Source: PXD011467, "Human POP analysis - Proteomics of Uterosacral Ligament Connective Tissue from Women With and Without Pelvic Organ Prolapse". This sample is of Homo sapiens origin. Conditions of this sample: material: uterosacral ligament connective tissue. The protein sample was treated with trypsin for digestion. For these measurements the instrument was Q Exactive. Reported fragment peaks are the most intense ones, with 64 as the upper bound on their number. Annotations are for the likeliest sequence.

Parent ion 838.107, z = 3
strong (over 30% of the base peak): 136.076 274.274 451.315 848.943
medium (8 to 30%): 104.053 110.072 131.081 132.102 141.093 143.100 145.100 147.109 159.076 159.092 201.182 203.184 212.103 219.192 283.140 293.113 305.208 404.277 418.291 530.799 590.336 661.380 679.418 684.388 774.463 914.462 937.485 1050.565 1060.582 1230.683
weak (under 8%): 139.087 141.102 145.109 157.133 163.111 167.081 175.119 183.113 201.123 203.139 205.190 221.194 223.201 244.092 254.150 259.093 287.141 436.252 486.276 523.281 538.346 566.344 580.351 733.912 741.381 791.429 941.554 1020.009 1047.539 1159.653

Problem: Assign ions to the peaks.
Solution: y1 +L 132.102 | y2 +A 203.139 | b1 +(+304.21)-V 404.277 | b3 +AD 590.336 | b4 +A 661.380 | b5 +L 774.463 | b8 +TNA 1060.582 | b9 +V 1159.653 | b10 +A 1230.683 | b11²⁺ +H 684.388 | b12²⁺ +V 733.912 | b13²⁺ +D 791.429 | b14²⁺ +D 848.943 | b15²⁺ +M 914.462 | b17²⁺ +PN 1020.009 | PNA internal 283.140 | imm. M 104.053 | imm. H 110.072

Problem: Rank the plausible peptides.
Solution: (+304.21)-VADALTNAVAHVDDMPNALSAL
Assignment confidence: 0.99